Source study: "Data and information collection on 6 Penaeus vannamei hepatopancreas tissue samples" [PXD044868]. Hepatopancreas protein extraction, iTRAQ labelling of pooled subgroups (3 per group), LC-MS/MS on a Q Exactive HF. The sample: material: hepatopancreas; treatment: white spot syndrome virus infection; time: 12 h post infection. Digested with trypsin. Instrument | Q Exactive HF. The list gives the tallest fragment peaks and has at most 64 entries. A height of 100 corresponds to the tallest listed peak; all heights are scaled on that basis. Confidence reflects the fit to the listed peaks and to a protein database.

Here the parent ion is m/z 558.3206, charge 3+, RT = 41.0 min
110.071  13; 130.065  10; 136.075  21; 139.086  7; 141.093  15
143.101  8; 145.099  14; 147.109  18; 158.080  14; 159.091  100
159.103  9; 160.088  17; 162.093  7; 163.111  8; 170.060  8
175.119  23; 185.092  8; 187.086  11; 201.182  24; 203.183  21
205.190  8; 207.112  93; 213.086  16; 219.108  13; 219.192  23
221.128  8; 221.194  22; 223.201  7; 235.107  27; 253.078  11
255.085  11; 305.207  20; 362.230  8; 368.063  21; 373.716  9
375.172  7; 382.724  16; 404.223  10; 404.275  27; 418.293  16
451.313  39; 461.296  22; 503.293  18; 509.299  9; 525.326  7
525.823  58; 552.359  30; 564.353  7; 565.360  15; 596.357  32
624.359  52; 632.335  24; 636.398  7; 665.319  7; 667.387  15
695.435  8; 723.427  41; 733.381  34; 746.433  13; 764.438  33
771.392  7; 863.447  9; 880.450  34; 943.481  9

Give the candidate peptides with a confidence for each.
1) [iTRAQ8plex]-VGYVWPDTK[iTRAQ8plex] (prob. 99%)

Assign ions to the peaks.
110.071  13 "none"; 130.065  10 "none"; 136.075  21 "immonium Y"; 139.086  7 "none"; 141.093  15 "none"
143.101  8 "none"; 145.099  14 "none"; 147.109  18 "none"; 158.080  14 "none"; 159.091  100 "immonium W"
159.103  9 "none"; 160.088  17 "none"; 162.093  7 "none"; 163.111  8 "none"; 170.060  8 "none"
175.119  23 "none"; 185.092  8 "none"; 187.086  11 "none"; 201.182  24 "none"; 203.183  21 "none"
205.190  8 "none"; 207.112  93 "none"; 213.086  16 "none"; 219.108  13 "none"; 219.192  23 "none"
221.128  8 "none"; 221.194  22 "none"; 223.201  7 "none"; 235.107  27 "none"; 253.078  11 "none"
255.085  11 "none"; 305.207  20 "intact tag"; 362.230  8 "none"; 368.063  21 "none"; 373.716  9 "y4-H2O++"
375.172  7 "none"; 382.724  16 "y4++"; 404.223  10 "none"; 404.275  27 "b1"; 418.293  16 "none"
451.313  39 "y1"; 461.296  22 "b2"; 503.293  18 "none"; 509.299  9 "none"; 525.326  7 "none"
525.823  58 "none"; 552.359  30 "y2"; 564.353  7 "none"; 565.360  15 "none"; 596.357  32 "a3"
624.359  52 "b3"; 632.335  24 "none"; 636.398  7 "none"; 665.319  7 "none"; 667.387  15 "y3"
695.435  8 "a4"; 723.427  41 "b4"; 733.381  34 "none"; 746.433  13 "y4-H2O"; 764.438  33 "y4"
771.392  7 "none"; 863.447  9 "none"; 880.450  34 "none"; 943.481  9 "none"

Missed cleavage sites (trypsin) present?
The peptide contains none.